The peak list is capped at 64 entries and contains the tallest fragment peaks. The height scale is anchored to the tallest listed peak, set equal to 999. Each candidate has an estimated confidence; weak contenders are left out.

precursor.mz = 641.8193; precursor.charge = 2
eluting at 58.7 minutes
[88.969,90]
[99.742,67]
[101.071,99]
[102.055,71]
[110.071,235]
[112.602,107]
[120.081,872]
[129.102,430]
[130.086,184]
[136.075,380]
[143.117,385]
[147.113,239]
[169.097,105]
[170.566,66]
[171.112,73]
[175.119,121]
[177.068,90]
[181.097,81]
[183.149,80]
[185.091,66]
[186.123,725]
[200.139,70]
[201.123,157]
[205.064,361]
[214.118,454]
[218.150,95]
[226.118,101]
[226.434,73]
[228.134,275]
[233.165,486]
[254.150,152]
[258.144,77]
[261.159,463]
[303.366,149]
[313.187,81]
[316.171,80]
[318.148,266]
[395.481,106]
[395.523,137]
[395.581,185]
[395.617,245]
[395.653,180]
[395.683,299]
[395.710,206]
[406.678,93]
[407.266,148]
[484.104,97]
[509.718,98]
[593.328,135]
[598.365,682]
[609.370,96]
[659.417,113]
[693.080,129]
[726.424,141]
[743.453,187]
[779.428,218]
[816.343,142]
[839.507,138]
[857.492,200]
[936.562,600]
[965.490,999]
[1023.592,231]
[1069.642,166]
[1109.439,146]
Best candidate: M(ox)GLGESVGEFLK
Confidence: 99%
Competing matches: none
Modified residues: oxidation on M1 | Molecular formula: C56H91N13O19S | Calculated monoisotopic mass: 1281.6275 Da | Error: -2.7 ppm | Explained intensity: 32% | Bonds covered: 6 of 11 | Organism: Schistosoma mansoni | Measured neutral mass: 1281.624 Da | Stretches of unproven order: M1-G2, G4-E5, S6-V7, G8-E9, F10-L11
Matched peaks:
965.49 y9
120.08 immonium F
129.10 y1-H2O
205.06 b2
228.13 int. GLG
318.15 b3
147.11 y1
779.43 y7
130.09 y1-NH3
254.15 b3-CH4SO
407.27 y3
593.33 y5
177.07 a2
102.06 immonium E
Probable second peptide in the scan: FLSPLQPVNIR (2+), giving y1 175.12, b2 261.16, y5 598.37, y6 726.42, y7 839.51, y8 936.56, y9 1023.59

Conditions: The sample material stems from Schistosoma mansoni. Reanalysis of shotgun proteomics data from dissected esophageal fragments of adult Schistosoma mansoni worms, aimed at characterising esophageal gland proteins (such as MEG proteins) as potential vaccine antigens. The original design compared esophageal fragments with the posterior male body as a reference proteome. Conditions of this sample: material: esophageal fragment of adult worm; time: adult, 45 days after mouse infection. The protease used was trypsin. Measurements were performed with Q Exactive HF as the instrument.